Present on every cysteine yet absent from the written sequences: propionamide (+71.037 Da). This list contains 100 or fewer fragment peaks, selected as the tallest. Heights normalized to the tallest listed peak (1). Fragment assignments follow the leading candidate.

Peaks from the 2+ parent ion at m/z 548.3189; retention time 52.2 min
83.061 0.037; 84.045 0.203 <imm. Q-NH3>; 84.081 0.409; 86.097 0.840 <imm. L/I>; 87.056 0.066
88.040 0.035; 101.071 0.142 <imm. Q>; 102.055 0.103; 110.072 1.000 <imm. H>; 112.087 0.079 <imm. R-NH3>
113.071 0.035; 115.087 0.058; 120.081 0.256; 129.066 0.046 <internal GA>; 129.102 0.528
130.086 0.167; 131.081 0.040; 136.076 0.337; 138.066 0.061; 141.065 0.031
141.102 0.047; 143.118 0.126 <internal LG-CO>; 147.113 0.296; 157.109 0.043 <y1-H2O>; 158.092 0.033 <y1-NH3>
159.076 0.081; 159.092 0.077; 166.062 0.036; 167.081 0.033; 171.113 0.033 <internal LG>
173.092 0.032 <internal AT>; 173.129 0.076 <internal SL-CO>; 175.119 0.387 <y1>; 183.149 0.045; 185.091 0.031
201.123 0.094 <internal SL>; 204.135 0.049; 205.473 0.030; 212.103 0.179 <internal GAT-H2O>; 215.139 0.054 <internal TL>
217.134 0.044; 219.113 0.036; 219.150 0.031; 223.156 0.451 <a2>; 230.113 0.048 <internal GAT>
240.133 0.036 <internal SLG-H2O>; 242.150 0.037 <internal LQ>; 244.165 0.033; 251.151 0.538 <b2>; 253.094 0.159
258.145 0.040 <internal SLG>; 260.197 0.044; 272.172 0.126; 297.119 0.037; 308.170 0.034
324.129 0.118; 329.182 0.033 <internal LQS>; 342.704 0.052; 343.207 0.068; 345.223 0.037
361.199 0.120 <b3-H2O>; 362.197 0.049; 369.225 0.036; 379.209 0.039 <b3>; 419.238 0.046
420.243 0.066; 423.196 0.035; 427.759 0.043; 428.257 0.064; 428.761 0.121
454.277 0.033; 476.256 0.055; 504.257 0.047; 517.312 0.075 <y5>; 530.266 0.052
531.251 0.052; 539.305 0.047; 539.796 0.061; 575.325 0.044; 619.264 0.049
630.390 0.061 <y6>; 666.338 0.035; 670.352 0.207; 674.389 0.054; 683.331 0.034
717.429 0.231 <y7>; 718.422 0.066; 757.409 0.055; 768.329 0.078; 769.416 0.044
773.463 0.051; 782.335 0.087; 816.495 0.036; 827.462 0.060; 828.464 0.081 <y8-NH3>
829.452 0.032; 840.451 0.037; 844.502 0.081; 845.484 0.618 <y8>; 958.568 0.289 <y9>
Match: HLQSLGATLR (99%)
Molecular formula: C47H82N16O14

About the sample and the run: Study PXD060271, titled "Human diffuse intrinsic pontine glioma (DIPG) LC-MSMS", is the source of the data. In terms of species, the sample is from Homo sapiens. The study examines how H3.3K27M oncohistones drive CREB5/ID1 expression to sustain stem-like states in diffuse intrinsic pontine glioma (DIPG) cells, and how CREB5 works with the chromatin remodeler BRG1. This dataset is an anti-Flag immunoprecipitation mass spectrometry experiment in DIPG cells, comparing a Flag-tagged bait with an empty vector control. Protein digestion was performed with trypsin. Acquired on Q Exactive HF with HCD.